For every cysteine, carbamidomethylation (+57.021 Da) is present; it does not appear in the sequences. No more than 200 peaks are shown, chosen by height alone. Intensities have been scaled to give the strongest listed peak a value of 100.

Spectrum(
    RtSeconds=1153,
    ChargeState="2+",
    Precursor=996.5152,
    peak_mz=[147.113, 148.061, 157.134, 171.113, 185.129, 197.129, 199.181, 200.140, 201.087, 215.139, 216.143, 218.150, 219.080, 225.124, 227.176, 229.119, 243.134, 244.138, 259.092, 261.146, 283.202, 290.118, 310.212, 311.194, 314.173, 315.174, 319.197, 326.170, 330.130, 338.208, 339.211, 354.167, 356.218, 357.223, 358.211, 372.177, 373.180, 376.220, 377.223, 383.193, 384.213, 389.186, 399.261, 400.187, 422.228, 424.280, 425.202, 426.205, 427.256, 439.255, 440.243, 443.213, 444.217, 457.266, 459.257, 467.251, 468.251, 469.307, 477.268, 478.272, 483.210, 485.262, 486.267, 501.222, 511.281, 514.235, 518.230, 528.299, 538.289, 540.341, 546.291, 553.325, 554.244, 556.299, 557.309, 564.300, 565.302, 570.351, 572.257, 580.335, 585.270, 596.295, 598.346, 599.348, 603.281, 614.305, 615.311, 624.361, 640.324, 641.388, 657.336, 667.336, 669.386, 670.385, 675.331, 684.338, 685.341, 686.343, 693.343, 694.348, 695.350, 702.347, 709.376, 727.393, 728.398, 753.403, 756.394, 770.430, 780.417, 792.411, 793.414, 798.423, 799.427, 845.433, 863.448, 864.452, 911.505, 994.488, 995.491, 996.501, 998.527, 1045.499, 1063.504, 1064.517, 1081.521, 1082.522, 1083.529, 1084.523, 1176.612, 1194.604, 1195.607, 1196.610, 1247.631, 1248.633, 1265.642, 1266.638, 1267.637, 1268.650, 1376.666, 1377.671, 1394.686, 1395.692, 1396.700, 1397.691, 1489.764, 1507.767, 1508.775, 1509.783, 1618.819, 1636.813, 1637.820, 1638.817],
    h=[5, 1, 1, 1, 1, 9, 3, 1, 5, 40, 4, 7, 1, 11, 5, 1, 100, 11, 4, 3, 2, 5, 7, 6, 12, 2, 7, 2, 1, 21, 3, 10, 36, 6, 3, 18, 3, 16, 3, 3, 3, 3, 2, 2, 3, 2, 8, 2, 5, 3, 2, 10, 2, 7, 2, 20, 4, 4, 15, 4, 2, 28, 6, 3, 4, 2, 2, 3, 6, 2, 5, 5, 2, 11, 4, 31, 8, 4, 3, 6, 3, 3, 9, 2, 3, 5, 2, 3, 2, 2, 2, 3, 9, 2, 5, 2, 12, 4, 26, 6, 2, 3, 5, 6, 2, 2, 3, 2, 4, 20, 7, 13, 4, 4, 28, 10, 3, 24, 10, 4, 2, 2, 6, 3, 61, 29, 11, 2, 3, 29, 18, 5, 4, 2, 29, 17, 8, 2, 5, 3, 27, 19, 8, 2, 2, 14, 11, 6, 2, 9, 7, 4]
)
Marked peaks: {"243.134": "b2", "1081.521": "y11", "215.139": "a2", "356.218": "b3", "564.300": "y6", "1082.522": "y11 isotope", "1265.642": "y13", "1194.604": "y12", "485.262": "b4", "863.448": "y9", "1394.686": "y14", "693.343": "y7", "994.488": "y10", "338.208": "b3-H2O", "792.411": "y8", "467.251": "b4-H2O", "1395.692": "y14 isotope", "372.177": "ELE internal", "1195.607": "y12 isotope", "1266.638": "y13 isotope", "376.220": "y4", "477.268": "y5", "1507.767": "y15", "798.423": "b7", "314.173": "LEA internal", "244.138": "b2 isotope", "225.124": "b2-H2O", "1508.775": "y15 isotope", "1083.529": "y11 2nd isotope", "443.213": "ELEA internal", "864.452": "y9 isotope", "995.491": "y10 isotope", "354.167": "ELE-H2O internal", "1636.813": "y16", "598.346": "b5", "1267.637": "y13 2nd isotope", "565.302": "y6 isotope", "1396.700": "y14 2nd isotope", "218.150": "y2", "793.414": "y8 isotope", "319.197": "y3", "1637.820": "y16 isotope", "457.266": "a4", "580.335": "b5-H2O", "727.393": "b6", "486.267": "b4 isotope", "1063.504": "y11-H2O", "357.223": "b3 isotope", "694.348": "y7 isotope", "1509.783": "y15 2nd isotope", "201.087": "EA internal", "675.331": "y7-H2O", "427.256": "LEAL internal", "227.176": "LL internal", "709.376": "b6-H2O", "1376.666": "y14-H2O", "1196.610": "y12 2nd isotope", "290.118": "SMA internal", "546.291": "y6-H2O", "147.113": "y1", "845.433": "y9-H2O", "570.351": "a5", "468.251": "b4-H2O isotope", "780.417": "b7-H2O", "478.272": "y5 isotope", "799.427": "b7 isotope", "216.143": "a2 isotope", "996.501": "y10 2nd isotope", "1638.817": "y16 2nd isotope", "1247.631": "y13-H2O", "1377.671": "y14-H2O isotope", "199.181": "LL-CO internal", "377.223": "y4 isotope", "358.211": "y4-H2O", "373.180": "ELE internal isotope", "339.211": "b3-H2O isotope", "911.505": "b8", "389.186": "SMAV internal", "599.348": "b5 isotope", "315.174": "LEA internal isotope", "459.257": "y5-H2O", "444.217": "ELEA internal isotope", "770.430": "a7", "1084.523": "y11 3rd isotope", "1489.764": "y15-H2O", "1268.650": "y13 3rd isotope", "728.398": "b6 isotope", "1248.633": "y13-H2O isotope", "695.350": "y7 2nd isotope", "185.129": "AL internal", "219.080": "SM internal", "171.113": "AV internal", "229.119": "VE internal", "200.140": "y2-H2O", "157.134": "AL-CO internal"}
Peptide call: ELLELEALSMAVESTGTAK (prob. 99%)
Theoretical neutral mass: 1991.0133 Da | Explained intensity: 84% | Backbone bonds with an ion: 17 of 18 | Residues whose order the peaks leave open: E1-L2

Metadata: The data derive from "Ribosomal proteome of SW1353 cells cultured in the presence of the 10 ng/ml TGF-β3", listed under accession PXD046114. The sample was obtained from Homo sapiens. Experimental condition: strain: SW1353; material: isolated ribosomes (cytoplasmic fraction); treatment: control (medium refresh); time: 3 days; medium: DMEM high glucose with 10% fetal calf serum; extract: sucrose cushion ribosome pellet. The proteins underwent trypsin digestion. The data come from Q Exactive HF.